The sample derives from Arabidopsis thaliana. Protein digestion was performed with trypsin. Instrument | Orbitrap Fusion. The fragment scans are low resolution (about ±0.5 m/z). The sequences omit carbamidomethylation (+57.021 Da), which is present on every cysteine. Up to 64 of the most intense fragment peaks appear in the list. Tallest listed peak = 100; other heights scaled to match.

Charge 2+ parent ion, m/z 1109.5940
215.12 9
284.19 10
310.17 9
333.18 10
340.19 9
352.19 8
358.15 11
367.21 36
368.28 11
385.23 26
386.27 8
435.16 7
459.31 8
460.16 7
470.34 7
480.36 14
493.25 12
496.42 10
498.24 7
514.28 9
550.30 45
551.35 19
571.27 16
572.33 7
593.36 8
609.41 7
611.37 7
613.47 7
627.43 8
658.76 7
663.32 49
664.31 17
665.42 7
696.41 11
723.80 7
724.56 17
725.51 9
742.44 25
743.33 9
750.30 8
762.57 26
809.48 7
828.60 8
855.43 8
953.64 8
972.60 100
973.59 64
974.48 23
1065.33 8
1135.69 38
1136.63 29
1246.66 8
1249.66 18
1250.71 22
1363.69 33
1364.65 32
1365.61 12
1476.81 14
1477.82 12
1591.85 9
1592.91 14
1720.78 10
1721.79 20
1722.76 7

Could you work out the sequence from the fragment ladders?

Converting the precursor at m/z 1109.5940 (2+) to neutral mass gives 2217.173 Da.

Take water plus a proton (19.018) as the start and read the y series from the C-terminus:
y(n) 333.18: +314.16 = maybe K/Q + W; order not shown
y(n) 493.25: +160.07 = C(+57.02)
y(n) 550.30: +57.05 = G
y(n) 663.32: +113.02 = L/I
y(n) 762.57: +99.25 = V
y(n) 972.60: +210.03 = maybe L/I + P; order not shown
y(n) 1135.69: +163.09 = Y
y(n) 1249.66: +113.97 = N
y(n) 1363.69: +114.03 = N
y(n) 1476.81: +113.12 = L/I
y(n) 1591.85: +115.04 = D
y(n) 1720.78: +128.93 = E
Step from the last y ion to MH+: 497.40 = a gap (residues unknown)

b series from the N-terminal end, starting value H+ (1.007):
b(n) 284.19: +283.18 = maybe P + W; order not shown
b(n) 385.23: +101.04 = T
b(n) 498.24: +113.01 = L/I
b(n) 627.43: +129.19 = E
b(n) 742.44: +115.01 = D
b(n) 855.43: +112.99 = L/I
b(n) 1246.66: +391.23 = a gap (residues unknown)

These singly charged ions give only part of the sequence: [gap 283.18]TLEDLNNY[gap 210.03]VLGC[gap 314.16]. Mass does not tell L from I, so L stands for either.

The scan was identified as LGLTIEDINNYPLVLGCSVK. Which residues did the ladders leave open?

283.18 Da is LGL, whose residues add up to 283.190.
210.03 Da is PL, whose residues add up to 210.137.
314.16 Da is SVK, whose residues add up to 314.195.
Whole peptide: calculated 2217.172 Da, measured 2217.173.

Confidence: secure, 99%
What each peak is: y3 at 333.18, y4 at 493.25, y5 at 550.30, y6 at 663.32, y7 at 762.57, y9 at 972.60, y10 at 1135.69, y11 at 1249.66, y12 at 1363.69, y13 at 1476.81, y14 at 1591.85, y15 at 1720.78, b3 at 284.19, b4 at 385.23, b5 at 498.24, b6 at 627.43, b7 at 742.44, b8 at 855.43, b11 at 1246.66, b4-H2O at 367.21, b5-H2O at 480.36, b6-H2O at 609.41, b7-H2O at 724.56, a5 at 470.34, b4-H2O iso1 at 368.28, b4 iso1 at 386.27, y5 iso1 at 551.35, y6 iso1 at 664.31, b7-H2O iso1 at 725.51, b7 iso1 at 743.33, y9 iso1 at 973.59, y10 iso1 at 1136.63, y12 iso1 at 1364.65, y13 iso1 at 1477.82